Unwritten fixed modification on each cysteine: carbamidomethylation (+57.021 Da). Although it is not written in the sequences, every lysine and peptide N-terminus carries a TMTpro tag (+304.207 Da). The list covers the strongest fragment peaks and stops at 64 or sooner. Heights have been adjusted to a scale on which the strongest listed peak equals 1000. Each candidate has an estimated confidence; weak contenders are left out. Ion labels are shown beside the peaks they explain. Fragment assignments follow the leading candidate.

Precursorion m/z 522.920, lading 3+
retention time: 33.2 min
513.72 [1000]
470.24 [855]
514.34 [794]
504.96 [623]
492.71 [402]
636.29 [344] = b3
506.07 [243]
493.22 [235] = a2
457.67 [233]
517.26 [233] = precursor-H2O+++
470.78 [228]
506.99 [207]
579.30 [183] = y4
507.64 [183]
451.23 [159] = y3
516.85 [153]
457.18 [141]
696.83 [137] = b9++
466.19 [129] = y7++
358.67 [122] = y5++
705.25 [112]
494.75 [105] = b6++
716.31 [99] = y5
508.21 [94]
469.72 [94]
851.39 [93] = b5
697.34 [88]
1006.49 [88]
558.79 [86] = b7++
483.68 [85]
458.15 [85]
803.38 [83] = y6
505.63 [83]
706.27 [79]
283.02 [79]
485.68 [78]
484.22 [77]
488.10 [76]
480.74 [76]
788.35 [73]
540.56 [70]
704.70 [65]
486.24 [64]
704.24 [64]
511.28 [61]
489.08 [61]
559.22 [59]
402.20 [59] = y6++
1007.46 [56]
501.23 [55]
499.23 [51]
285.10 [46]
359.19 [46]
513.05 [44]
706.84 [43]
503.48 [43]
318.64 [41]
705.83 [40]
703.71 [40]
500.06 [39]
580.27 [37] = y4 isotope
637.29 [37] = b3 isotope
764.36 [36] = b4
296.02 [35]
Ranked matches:
#1 SEDQSHQFER - near certain
Modifications: only the fixed ones
Intensity explained: 23%
From protein: UspA domain-containing protein (KY5_7413c, A0A291QL49)
Organism: Streptomyces formicae
Measured neutral mass: 1565.738 Da
Residues the ladder does not order: S1-D3, F8-E9

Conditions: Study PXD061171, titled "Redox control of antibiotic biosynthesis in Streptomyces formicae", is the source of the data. Origin (species): Streptomyces formicae. The sample: material: whole-cell biomass; medium: SFM agar; time: 5 days growth. Digest: trypsin. The instrument in this experiment was Orbitrap Eclipse; ions were fragmented by CID. Fragments were measured at unit resolution, so match them within 0.5 m/z.